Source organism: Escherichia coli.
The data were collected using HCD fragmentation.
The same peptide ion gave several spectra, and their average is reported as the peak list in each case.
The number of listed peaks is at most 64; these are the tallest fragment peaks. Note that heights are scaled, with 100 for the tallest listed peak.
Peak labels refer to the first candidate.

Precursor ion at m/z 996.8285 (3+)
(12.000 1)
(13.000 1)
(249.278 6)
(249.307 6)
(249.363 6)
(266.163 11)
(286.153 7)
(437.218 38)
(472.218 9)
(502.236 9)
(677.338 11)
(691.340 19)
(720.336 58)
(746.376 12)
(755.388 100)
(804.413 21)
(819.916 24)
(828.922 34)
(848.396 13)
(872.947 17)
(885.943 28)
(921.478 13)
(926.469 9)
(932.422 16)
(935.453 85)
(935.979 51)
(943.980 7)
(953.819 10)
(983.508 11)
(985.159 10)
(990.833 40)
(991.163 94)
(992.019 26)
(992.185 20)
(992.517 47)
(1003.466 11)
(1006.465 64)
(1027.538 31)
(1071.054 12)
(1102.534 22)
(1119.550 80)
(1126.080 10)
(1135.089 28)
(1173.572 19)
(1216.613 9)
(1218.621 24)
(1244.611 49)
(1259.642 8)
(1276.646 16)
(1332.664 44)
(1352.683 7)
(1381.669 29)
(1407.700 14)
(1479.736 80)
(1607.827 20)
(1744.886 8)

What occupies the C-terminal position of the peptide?
That is arginine (R).

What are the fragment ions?
437.218  y3
720.336  y6
848.396  y7
1006.465  y9
1119.550  y10
1218.621  y11
1332.664  y12
1479.736  y13
1607.827  y14
804.413  y14++
1744.886  y15
872.947  y15++
943.980  y17++
953.819  y26+++
286.153  b2
472.218  b4
932.422  b8
1003.466  b9
502.236  b9++
1102.534  b10
1173.572  b11
1244.611  b12
1381.669  b13
691.340  b13++
755.388  b14++
828.922  b15++
885.943  b16++
992.019  b18++
1027.538  b19++
1071.054  b20++
1135.089  b21++
1276.646  b24++
1407.700  b26++
746.376  b14-H2O++
819.916  b15-H2O++
926.469  b17-H2O++
983.508  b18-NH3++
1126.080  b21-H2O++
1216.613  a12
990.833  precursor-H2O+++
991.163  precursor-NH3+++
266.163  internal HK
992.517  b18++ 13C

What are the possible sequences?
ERGEGFQQAVAAHKFNVLASQPADFDR - 99%